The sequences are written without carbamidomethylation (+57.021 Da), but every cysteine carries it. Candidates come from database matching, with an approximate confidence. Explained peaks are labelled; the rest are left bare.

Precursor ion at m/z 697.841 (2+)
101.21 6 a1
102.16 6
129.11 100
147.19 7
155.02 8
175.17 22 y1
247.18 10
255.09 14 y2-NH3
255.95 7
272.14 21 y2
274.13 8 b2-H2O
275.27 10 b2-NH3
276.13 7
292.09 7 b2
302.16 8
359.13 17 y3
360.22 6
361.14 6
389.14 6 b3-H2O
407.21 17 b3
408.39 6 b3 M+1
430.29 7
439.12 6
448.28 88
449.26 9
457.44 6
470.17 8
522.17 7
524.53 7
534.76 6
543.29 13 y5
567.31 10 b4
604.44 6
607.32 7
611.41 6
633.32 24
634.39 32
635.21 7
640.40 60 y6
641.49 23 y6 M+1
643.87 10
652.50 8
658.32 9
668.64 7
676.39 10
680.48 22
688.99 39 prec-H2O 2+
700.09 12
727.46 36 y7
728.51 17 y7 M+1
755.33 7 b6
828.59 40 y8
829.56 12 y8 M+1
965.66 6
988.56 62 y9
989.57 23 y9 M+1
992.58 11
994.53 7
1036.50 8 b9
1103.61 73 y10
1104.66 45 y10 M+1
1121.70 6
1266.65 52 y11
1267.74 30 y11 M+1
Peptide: KYDCTSPALSPR
Est. probability: 0.99
Alternative assignments: none
Mods: only the fixed ones
Formula: C59H95N17O20S
Monoisotopic mass: 1393.6660 Da
Intensity explained: 58%
From protein: Proteophosphoglycan ppg4, related (TGME49_224540, S8F0G0)
Protein positions: 3796-3807
Residues whose order the peaks leave open: A8-L9

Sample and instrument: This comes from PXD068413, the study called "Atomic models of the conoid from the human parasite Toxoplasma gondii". Sample source (organism): Toxoplasma gondii. Proteolysis: trypsin. Mass spectrometer: Orbitrap Eclipse. Fragment m/z values are accurate only to about 0.5.